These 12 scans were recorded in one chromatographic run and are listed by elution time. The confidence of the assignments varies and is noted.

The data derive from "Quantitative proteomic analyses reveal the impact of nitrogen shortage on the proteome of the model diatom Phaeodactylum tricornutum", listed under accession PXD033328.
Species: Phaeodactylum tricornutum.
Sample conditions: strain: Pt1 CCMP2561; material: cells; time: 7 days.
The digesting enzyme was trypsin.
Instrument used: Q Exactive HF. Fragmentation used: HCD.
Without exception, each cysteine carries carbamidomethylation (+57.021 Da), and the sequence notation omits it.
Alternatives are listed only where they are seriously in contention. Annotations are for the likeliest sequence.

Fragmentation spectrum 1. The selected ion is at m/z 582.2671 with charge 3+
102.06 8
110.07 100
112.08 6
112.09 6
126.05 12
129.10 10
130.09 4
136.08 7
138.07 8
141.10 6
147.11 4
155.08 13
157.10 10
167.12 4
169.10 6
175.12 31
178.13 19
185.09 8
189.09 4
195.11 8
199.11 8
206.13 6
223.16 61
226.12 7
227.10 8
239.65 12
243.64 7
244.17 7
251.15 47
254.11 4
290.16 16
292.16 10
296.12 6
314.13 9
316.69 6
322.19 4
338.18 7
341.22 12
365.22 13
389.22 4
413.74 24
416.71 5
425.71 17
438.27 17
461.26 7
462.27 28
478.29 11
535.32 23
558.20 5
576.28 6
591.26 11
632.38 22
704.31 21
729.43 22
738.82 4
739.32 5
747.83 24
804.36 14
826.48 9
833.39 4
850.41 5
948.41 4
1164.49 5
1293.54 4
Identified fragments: [(175.12, "y1"), (478.29, "y3"), (239.65, "y3 2+"), (850.41, "y6"), (425.71, "y6 2+"), (591.26, "y9 2+"), (704.31, "y11 2+"), (747.83, "y12 2+"), (804.36, "y13 2+"), (251.15, "b2"), (338.18, "b3"), (461.26, "y3-NH3"), (576.28, "y4-NH3"), (833.39, "y6-NH3"), (416.71, "y6-H2O 2+"), (948.41, "y7-NH3"), (1164.49, "y9-NH3"), (1293.54, "y10-NH3"), (738.82, "y12-H2O 2+"), (739.32, "y12-NH3 2+"), (223.16, "a2"), (157.10, "internal SP-CO"), (185.09, "internal SP"), (199.11, "internal PE-CO"), (227.10, "internal PE"), (296.12, "internal SPE-H2O"), (314.13, "internal SPE"), (558.20, "internal PESED"), (102.06, "imm. E"), (110.07, "imm. H"), (112.09, "imm. R-NH3")]
Best candidate: HLSPESEDEQDFRR (prob. 99%)
Formula: C72H109N23O28
Theoretical neutral mass: 1743.7812 Da
Precursor neutral mass: 1743.779 Da
Order not fixed by the main ion series: P4-E5, S6-D8, E9-D11, F12-R13

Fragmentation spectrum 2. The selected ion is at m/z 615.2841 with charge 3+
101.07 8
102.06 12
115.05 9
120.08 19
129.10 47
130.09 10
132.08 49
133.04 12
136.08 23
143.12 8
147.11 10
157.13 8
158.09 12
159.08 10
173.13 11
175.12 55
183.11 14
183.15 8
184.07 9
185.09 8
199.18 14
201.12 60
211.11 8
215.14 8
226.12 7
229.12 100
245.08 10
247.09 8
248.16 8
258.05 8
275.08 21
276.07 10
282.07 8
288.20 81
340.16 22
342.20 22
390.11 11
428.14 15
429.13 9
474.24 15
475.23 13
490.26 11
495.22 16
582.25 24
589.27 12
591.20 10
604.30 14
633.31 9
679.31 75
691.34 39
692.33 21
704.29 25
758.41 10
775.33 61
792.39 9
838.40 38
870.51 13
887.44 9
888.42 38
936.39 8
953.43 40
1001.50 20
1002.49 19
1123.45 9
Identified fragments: [(147.11, "y1"), (248.16, "y2"), (495.22, "y4"), (582.25, "y5"), (679.31, "y6"), (340.16, "y6 2+"), (792.39, "y7"), (129.10, "y1-H2O"), (130.09, "y1-NH3"), (691.34, "y12-NH3 2+"), (428.14, "b4-H2O"), (429.13, "b4-NH3"), (591.20, "b5-H2O"), (101.07, "a1"), (102.06, "imm. E"), (133.04, "imm. C(cam)"), (136.08, "imm. Y")]
Best candidate: QSDDYKESVLPSSCTK (prob. 90%)
Formula: C76H122N20O31S
Theoretical neutral mass: 1842.8306 Da
Precursor neutral mass: 1842.830 Da
Order not fixed by the main ion series: Q1-V9, S13-C14
Likely interfering peptide: NCDFSNSDLR (2+), giving y1 175.12, b2 275.08, y2 288.20, b3 390.11, y4 490.26, y5 604.30, y7 838.40, y8 953.43

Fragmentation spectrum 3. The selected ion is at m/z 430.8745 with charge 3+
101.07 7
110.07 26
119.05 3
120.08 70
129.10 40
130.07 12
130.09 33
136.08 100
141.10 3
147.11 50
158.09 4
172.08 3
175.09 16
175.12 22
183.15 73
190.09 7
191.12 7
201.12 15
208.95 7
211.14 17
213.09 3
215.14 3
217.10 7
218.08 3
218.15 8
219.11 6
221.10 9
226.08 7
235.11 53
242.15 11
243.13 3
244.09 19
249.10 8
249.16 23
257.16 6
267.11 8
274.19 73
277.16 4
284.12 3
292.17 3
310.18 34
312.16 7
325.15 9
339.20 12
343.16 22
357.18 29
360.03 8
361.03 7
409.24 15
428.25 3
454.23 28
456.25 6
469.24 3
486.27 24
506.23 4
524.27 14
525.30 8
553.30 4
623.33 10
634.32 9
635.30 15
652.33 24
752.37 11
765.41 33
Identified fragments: [(175.12, "y1"), (274.19, "y2"), (486.27, "y4"), (623.33, "y5"), (752.37, "y6"), (158.09, "y1-NH3"), (257.16, "y2-NH3"), (469.24, "y4-NH3"), (235.11, "a2"), (110.07, "imm. H"), (120.08, "imm. F"), (136.08, "imm. Y")]
Best candidate: DFYIEHPDVR (prob. 99%)
Formula: C59H83N15O18
Theoretical neutral mass: 1289.6041 Da
Precursor neutral mass: 1289.602 Da
Order not fixed by the main ion series: D1-I4, P7-D8

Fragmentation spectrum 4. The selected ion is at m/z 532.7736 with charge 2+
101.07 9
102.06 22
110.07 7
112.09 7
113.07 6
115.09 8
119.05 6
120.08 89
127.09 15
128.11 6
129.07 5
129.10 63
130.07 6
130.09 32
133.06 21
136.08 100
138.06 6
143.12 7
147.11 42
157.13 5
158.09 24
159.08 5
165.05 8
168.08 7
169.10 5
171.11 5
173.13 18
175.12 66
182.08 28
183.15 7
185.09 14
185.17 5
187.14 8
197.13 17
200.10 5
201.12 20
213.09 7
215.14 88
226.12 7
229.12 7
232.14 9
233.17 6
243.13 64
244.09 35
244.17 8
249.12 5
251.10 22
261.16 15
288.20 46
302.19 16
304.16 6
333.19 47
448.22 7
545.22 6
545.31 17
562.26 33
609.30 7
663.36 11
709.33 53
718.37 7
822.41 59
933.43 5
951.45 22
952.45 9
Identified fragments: [(175.12, "y1"), (333.19, "y3"), (448.22, "y4"), (562.26, "y5"), (709.33, "y6"), (822.41, "y7"), (951.45, "y8"), (243.13, "b2"), (158.09, "y1-NH3"), (933.43, "y8-H2O"), (215.14, "a2"), (159.08, "internal AS"), (102.06, "imm. E"), (112.09, "imm. R-NH3"), (120.08, "imm. F")]
Best candidate: IELFNDASR (prob. 99%)
Formula: C46H73N13O16
Theoretical neutral mass: 1063.5298 Da
Precursor neutral mass: 1063.533 Da
Order not fixed by the main ion series: A7-S8

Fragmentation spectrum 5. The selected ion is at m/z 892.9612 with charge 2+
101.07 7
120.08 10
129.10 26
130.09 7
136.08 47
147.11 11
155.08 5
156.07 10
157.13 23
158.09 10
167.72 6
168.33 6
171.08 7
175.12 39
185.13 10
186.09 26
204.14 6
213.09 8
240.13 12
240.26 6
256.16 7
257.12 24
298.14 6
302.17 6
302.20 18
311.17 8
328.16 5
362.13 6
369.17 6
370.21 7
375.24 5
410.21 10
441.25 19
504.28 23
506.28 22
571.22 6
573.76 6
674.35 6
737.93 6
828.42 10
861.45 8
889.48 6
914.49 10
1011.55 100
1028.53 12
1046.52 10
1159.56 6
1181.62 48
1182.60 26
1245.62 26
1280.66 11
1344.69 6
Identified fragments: [(175.12, "y1"), (375.24, "y3"), (504.28, "y4"), (914.49, "y8"), (1011.55, "y9"), (506.28, "y9 2+"), (1245.62, "y11"), (1344.69, "y12"), (185.13, "b2"), (256.16, "b3"), (370.21, "b4"), (441.25, "b5"), (158.09, "y1-NH3"), (1181.62, "y11-CH4SO"), (157.13, "a2"), (186.09, "internal AN"), (257.12, "internal ANA")]
Best candidate: AIANAVSM(ox)PPVVDESLR (prob. 99%)
Formula: C76H129N21O26S
Theoretical neutral mass: 1783.9138 Da
Precursor neutral mass: 1783.908 Da
Order not fixed by the main ion series: A1-I2, S7-M8, P10-D13, S15-L16

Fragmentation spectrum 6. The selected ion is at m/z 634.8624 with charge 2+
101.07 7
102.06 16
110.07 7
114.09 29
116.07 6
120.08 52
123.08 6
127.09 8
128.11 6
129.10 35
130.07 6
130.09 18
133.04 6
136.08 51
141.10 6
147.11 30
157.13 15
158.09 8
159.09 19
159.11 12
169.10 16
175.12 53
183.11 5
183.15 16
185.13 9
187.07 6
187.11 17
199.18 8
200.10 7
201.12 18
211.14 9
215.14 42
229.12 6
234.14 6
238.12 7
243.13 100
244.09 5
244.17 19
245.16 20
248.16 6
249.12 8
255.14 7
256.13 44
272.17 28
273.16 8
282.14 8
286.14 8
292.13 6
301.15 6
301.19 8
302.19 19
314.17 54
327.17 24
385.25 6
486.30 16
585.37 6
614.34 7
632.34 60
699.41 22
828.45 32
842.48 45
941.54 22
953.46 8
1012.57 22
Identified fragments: [(147.11, "y1"), (244.17, "y2"), (301.19, "y3"), (632.34, "y6"), (842.48, "y8"), (243.13, "b2"), (314.17, "b3"), (129.10, "y1-H2O"), (130.09, "y1-NH3"), (215.14, "a2"), (292.13, "internal AYG"), (102.06, "imm. E"), (136.08, "imm. Y")]
Best candidate: LEALPLPAYGPK (prob. 90%)
Formula: C61H97N13O16
Theoretical neutral mass: 1267.7176 Da
Precursor neutral mass: 1267.710 Da
Order not fixed by the main ion series: L1-E2, P5-L6, P7-Y9

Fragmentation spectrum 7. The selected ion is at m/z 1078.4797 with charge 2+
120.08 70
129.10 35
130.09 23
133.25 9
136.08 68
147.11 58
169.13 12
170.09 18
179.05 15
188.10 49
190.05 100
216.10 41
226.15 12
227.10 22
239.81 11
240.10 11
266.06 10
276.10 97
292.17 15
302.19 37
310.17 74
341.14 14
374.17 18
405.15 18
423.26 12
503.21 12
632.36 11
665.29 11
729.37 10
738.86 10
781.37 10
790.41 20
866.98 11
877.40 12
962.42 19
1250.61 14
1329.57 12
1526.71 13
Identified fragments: [(147.11, "y1"), (310.17, "y2"), (423.26, "y3"), (790.41, "y6"), (190.05, "b1"), (405.15, "b3"), (129.10, "y1-H2O"), (130.09, "y1-NH3"), (292.17, "y2-H2O"), (240.10, "b2-CH4SO"), (341.14, "b3-CH4SO"), (276.10, "a2"), (188.10, "internal NT-CO"), (216.10, "internal NT"), (227.10, "internal PE"), (374.17, "internal PEF"), (503.21, "internal PEFE"), (120.08, "imm. F"), (136.08, "imm. Y")]
Best candidate: (ac)-M(ox)NTPEFEKESDYGFIYK (prob. 90%)
Formula: C98H138N20O33S
Theoretical neutral mass: 2154.9456 Da
Precursor neutral mass: 2154.945 Da
Order not fixed by the main ion series: N2-T3, P4-D11, Y12-F14

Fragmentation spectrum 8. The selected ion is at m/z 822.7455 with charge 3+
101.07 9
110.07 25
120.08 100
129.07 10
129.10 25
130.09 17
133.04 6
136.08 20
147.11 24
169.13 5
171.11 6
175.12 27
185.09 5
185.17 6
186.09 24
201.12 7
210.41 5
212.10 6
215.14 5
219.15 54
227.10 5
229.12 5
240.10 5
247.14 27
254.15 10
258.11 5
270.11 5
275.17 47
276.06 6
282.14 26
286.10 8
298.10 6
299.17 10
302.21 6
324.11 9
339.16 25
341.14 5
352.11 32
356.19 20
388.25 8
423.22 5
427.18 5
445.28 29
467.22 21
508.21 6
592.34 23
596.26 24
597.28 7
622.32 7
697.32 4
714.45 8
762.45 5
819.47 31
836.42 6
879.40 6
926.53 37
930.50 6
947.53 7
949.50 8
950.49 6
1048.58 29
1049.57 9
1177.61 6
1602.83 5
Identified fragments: [(147.11, "y1"), (423.22, "y3"), (622.32, "y5"), (836.42, "y7"), (949.50, "y8"), (1048.58, "y9"), (1602.83, "y14"), (247.14, "b2"), (129.10, "y1-H2O"), (130.09, "y1-NH3"), (219.15, "a2"), (299.17, "internal VAQ"), (427.18, "internal PVDD"), (101.07, "imm. Q"), (120.08, "imm. F"), (133.04, "imm. C(cam)")]
Best candidate: FVIDCTQPVDDKVLDVAQFEK (prob. 90%)
Formula: C110H172N26O36S
Theoretical neutral mass: 2465.2148 Da
Precursor neutral mass: 2465.215 Da
Order not fixed by the main ion series: F1-V2, I3-Q7, P8-K12, D15-V16, A17-Q18, F19-E20

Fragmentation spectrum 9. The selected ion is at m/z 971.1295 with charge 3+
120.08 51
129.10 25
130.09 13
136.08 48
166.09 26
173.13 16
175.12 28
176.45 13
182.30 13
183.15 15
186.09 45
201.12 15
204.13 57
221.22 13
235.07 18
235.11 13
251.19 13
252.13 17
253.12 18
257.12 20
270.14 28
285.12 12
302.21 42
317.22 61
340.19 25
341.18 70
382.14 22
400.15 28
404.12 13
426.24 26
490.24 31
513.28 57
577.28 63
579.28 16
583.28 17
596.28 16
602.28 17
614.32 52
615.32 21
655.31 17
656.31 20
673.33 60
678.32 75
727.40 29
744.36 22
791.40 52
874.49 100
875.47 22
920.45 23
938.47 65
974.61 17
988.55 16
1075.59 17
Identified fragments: [(175.12, "y1"), (490.24, "y4"), (577.28, "y5"), (678.32, "y6"), (791.40, "y7"), (938.47, "y8"), (186.09, "b2"), (257.12, "b3"), (513.28, "y5-CH4SO"), (614.32, "y6-CH4SO"), (727.40, "y7-CH4SO"), (579.28, "b6-NH3"), (340.19, "internal PLE"), (583.28, "internal PLEQD"), (120.08, "imm. F"), (136.08, "imm. Y")]
Best candidate: ANAPLEQDLYSDDVGNASLFLTSPM(ox)AR (prob. 90%)
Formula: C125H195N33O45S
Theoretical neutral mass: 2910.3706 Da
Precursor neutral mass: 2910.367 Da
Order not fixed by the main ion series: A1-N2, P4-L19, P24-A26

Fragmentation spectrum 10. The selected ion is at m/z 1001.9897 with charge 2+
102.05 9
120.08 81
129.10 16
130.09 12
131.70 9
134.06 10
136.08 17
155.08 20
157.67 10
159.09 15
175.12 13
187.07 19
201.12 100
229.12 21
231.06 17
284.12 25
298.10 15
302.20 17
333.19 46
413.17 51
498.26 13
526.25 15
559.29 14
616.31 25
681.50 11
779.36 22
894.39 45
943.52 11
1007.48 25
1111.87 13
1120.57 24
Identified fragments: [(333.19, "y2"), (559.29, "y4"), (616.31, "y5"), (779.36, "y6"), (894.39, "y7"), (1007.48, "y8"), (1120.57, "y9"), (229.12, "b2"), (129.10, "y1-H2O"), (130.09, "y1-NH3"), (201.12, "a2"), (155.08, "internal PG"), (187.07, "internal GE"), (284.12, "internal EPG"), (413.17, "internal EPGE"), (526.25, "internal PGEEI"), (102.05, "imm. E"), (136.08, "imm. Y"), (159.09, "imm. W")]
Best candidate: DIEPGEEILLDYGPEWK (prob. 99%)
Formula: C92H135N19O31
Theoretical neutral mass: 2001.9571 Da
Precursor neutral mass: 2001.965 Da
Order not fixed by the main ion series: D1-I2, E3-I8, P14-E15, W16-K17

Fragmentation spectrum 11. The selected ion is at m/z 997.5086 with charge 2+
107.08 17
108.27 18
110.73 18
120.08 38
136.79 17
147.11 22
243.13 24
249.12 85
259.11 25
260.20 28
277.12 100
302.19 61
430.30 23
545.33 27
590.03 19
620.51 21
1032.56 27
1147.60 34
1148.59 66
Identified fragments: [(147.11, "y1"), (260.20, "y2"), (430.30, "y4"), (545.33, "y5"), (1032.56, "y9"), (1147.60, "y10"), (277.12, "b2"), (259.11, "b2-H2O"), (249.12, "a2"), (243.13, "internal IE"), (120.08, "imm. F")]
Best candidate: EFIENTIDTSWLDGIIK (prob. 90%)
Formula: C91H140N20O30
Theoretical neutral mass: 1993.0044 Da
Precursor neutral mass: 1993.003 Da
Order not fixed by the main ion series: E1-F2, I3-I7, T9-L12, G14-I15

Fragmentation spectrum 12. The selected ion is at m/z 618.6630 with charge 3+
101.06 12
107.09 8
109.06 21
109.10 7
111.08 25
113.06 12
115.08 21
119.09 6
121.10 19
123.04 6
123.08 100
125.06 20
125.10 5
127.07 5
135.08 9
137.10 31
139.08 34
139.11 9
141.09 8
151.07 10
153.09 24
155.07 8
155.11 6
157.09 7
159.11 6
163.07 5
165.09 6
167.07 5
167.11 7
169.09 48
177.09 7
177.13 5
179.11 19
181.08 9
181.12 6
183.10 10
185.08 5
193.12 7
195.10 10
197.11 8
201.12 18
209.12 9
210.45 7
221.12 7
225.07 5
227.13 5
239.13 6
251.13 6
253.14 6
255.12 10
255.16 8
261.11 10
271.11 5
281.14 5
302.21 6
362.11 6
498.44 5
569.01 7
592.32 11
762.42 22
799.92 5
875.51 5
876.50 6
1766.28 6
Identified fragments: [(197.11, "y3 2+"), (592.32, "y5"), (762.42, "y7"), (875.51, "y8"), (201.12, "a2")]
Best candidate: DLEAGPPDAILGIAQAFR (prob. 60%)
Precursor neutral mass: 1852.967 Da